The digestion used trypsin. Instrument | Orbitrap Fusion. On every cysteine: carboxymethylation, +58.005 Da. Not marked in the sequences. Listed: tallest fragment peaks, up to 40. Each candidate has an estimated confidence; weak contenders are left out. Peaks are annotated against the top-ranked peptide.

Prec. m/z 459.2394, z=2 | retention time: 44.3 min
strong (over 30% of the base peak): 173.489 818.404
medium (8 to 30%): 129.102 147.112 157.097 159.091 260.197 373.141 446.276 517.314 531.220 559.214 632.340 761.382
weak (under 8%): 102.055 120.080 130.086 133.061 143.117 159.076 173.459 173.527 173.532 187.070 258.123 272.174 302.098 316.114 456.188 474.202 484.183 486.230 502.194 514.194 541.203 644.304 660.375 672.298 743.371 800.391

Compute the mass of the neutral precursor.
916.464 Da, which is the difference m/z − 1.00728 multiplied by 2.

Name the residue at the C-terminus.
It is lysine (K).

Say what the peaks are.
147.11  y(1)
260.20  y(2)
446.28  y(3)
517.31  y(4)
632.34  y(5)
761.38  y(6)
818.40  y(7)
157.10  b(2)
130.09  y(1)-NH3
743.37  y(6)-H2O
800.39  y(7)-H2O
129.10  a(2)
159.08  internal GE-CO
187.07  internal GE
258.12  internal AW
302.10  internal GED
316.11  internal EDA
502.19  internal EDAW
102.06  imm. E
159.09  imm. W

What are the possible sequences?
#1 VGEDAWIK: 0.99

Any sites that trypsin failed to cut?
There are none.

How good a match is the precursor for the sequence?
The error is -1.3 ppm, given a calculated m/z of 459.2400.